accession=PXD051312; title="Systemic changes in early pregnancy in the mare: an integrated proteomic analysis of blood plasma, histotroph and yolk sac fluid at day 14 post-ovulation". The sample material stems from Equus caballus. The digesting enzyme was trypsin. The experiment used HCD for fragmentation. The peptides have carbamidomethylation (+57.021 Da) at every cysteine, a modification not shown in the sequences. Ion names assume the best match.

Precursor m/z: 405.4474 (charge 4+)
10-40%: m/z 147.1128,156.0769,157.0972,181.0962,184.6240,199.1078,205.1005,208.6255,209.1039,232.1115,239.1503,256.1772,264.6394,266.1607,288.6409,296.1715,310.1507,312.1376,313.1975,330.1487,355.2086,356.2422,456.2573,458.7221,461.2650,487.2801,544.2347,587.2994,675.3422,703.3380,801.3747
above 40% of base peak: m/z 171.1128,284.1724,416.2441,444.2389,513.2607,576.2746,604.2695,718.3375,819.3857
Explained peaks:
y_1 +K: 147.1128
y_2 +H: 284.1724
y_3 +A: 355.2086
y_4 +T: 456.2573
y_5 +M: 587.2994
y_6 +M: 718.3375
y_7 +T: 819.3857
y_8^2 +P: 458.7221
b_2 +VR: 256.1772
b_3 +G: 313.1975
b_4 +M: 444.2389
b_5 +C: 604.2695
b_6 +V: 703.3380
y_2-18: 266.1607
y_7-18: 801.3747
b_2-17: 239.1503
b_3-17: 296.1715
a_4: 416.2441
a_5: 576.2746
a_6: 675.3422
internal-PT-28: 171.1128
internal-PT-18: 181.0962
internal-PT: 199.1078
internal-AH: 209.1039
internal-TAH: 310.1507
internal-PTM-18: 312.1376
internal-PTM: 330.1487
Potential peptides:
- VRGMCVPTMMTAHK (0.99)
Chemical formula: C66H115N21O18S4; Monoisotopic mass: 1617.7612 Da; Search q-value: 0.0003; Neutral mass: 1617.760 Da; Order taken from the database: V1-R2